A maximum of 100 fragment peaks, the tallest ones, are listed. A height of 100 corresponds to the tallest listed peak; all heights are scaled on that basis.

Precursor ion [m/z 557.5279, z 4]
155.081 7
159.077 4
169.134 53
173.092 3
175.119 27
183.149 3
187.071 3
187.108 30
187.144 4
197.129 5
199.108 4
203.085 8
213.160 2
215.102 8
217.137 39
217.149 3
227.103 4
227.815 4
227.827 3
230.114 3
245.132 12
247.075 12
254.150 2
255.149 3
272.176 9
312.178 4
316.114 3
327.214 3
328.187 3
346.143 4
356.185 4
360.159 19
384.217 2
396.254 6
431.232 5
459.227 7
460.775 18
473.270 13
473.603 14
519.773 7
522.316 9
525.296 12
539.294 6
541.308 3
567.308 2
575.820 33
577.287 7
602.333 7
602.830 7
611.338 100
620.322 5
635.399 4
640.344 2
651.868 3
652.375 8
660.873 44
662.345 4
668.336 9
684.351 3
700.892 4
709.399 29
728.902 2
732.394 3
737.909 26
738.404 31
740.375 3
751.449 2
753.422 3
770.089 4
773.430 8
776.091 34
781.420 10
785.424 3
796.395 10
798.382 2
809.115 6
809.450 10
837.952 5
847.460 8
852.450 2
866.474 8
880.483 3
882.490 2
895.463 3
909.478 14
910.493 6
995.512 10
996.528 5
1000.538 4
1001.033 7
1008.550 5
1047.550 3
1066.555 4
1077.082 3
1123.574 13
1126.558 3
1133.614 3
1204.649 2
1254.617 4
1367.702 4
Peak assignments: 175.119: y1 +R | 356.185: y5(2+) | 519.773: y8(2+) +VID | 577.287: y9(2+) +D | 662.345: y11(2+) +GI | 272.176: a2
Peptide matches:
1. WIPEYNTGIDVIDDQHRR: 90%
Theoretical neutral mass: 2226.0818 Da | Error: +0.3 ppm | Matched intensity: 6% | Measured neutral mass: 2226.082 Da | Residues the ladder does not order: W1-T7, G8-I9, V11-D13, D14-R17
Likely co-fragmented peptide: IMDVLGRPIDEAGPVATEERLPIHR, 5+, precursor 557.70. Ions: 245.132: b2 | 312.178: y2 | 360.159: b3 | 459.227: b4 | 522.316: y4 | 635.399: y5 | 882.490: b8 | 1367.702: b13

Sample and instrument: For digestion, trypsin was used. Tandem mass spectra were obtained on Orbitrap Exploris 240.